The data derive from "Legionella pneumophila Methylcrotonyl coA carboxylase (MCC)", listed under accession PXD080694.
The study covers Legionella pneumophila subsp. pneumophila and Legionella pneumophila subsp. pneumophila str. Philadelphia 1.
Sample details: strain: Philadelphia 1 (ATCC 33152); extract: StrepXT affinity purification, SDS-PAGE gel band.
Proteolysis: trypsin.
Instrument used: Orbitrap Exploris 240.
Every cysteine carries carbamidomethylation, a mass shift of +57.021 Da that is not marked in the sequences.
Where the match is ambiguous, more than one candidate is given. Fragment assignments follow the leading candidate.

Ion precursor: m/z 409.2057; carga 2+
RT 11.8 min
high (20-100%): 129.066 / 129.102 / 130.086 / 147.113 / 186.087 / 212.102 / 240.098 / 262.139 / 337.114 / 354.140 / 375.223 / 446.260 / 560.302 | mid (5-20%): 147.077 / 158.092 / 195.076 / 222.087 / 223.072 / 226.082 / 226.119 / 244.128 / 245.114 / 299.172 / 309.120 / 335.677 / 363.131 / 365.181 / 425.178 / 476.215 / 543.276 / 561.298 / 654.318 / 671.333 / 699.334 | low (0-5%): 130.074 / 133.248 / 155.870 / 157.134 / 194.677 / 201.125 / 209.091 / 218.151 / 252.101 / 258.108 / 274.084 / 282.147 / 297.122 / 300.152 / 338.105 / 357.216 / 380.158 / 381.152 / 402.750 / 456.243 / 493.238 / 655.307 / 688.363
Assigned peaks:
y1: 147.113
y2: 262.139
y3: 375.223
y4: 446.260
y5: 560.302
y6: 688.363
b2: 258.108
y1-H2O: 129.102
y1-NH3: 130.086
y2-H2O: 244.128
y2-NH3: 245.114
y3-H2O: 357.216
y5-NH3: 543.276
y6-NH3: 671.333
y6-H2O++: 335.677
b2-H2O: 240.098
b3-H2O: 354.140
b4-H2O: 425.178
internal NA-CO: 158.092
internal NA: 186.087
internal NAL: 299.172
Candidates:
  EQNALDK - secure, 99%
Chemical formula: C33H56N10O14
Intensity explained: 64%
Backbone bonds with an ion: 6 of 6
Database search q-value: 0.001
From protein: Oxaloacetate decarboxylase alpha subunit (lpg0466, Q5ZYA6)
Protein's organism: Legionella pneumophila
Measured neutral mass: 816.397 Da
Order taken from the database: none